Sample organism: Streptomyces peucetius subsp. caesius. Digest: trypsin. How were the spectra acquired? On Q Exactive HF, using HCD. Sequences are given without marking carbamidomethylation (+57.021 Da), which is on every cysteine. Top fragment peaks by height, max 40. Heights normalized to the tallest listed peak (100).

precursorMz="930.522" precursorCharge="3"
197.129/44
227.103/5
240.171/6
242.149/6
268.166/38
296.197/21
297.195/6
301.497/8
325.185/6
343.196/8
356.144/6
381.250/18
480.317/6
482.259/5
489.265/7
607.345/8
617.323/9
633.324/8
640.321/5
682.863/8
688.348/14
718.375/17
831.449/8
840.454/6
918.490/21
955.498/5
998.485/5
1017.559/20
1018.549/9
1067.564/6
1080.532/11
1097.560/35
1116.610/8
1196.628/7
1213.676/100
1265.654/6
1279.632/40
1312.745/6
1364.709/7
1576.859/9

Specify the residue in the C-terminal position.
That is lysine (K).

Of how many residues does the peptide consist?
27 residues long.

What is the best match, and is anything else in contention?
AKVDSPTNQGVPAVLVPVVSLTQDNIK
Estimated confidence: firm, 99%

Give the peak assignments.
1213.676  y11
197.129  VP internal
268.166  VPA internal
1097.560  b11
296.197  VPV internal
918.490  y8
1017.559  y9
381.250  PAVL internal
718.375  y6
1080.532  b11-17
617.323  y5
1576.859  b16
633.324  b13^2
682.863  b14^2
343.196  KVD internal
1116.610  y10
607.345  y11^2
831.449  y7
489.265  y4
1364.709  b14
480.317  PAVLV internal
1265.654  b13
1312.745  y12
325.185  GVPA internal
998.485  b10

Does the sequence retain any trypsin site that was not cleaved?
1, after K2.

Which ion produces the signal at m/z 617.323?
m/z 617.323 corresponds to y5, i.e. the last 5 residues (QDNIK), charge 1+.

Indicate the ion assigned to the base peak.
Peak at m/z 1213.676, assigned y11: the last 11 residues (PVVSLTQDNIK), charge 1+.

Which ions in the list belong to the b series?
b10, b11, b13, b14 and b16.